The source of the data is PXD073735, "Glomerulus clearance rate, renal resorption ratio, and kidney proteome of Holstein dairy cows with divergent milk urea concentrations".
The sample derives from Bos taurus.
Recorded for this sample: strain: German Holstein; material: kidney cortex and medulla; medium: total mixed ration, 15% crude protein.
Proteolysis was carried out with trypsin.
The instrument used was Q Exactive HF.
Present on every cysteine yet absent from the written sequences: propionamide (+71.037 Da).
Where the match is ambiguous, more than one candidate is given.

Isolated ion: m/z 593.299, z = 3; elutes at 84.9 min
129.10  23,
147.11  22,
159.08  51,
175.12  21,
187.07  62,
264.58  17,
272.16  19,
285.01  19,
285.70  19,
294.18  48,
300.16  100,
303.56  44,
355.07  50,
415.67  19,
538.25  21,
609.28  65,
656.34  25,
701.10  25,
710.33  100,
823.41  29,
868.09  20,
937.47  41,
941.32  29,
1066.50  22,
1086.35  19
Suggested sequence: DAILDALENLTADEFK
Estimated probability: 99%
Molecular formula: C78H124N18O29
Theoretical neutral mass: 1776.8782 Da
Organism: Bos taurus
Order taken from the database: D1-A2, L4-L7, D13-E14
Annotated peaks:
* 129.10 = y1-H2O
* 147.11 = y1
* 159.08 = a2
* 187.07 = b2
* 272.16 = a3
* 294.18 = y2
* 300.16 = b3
* 538.25 = y4
* 609.28 = y5
* 710.33 = y6
* 823.41 = y7
* 937.47 = y8
* 1066.50 = y9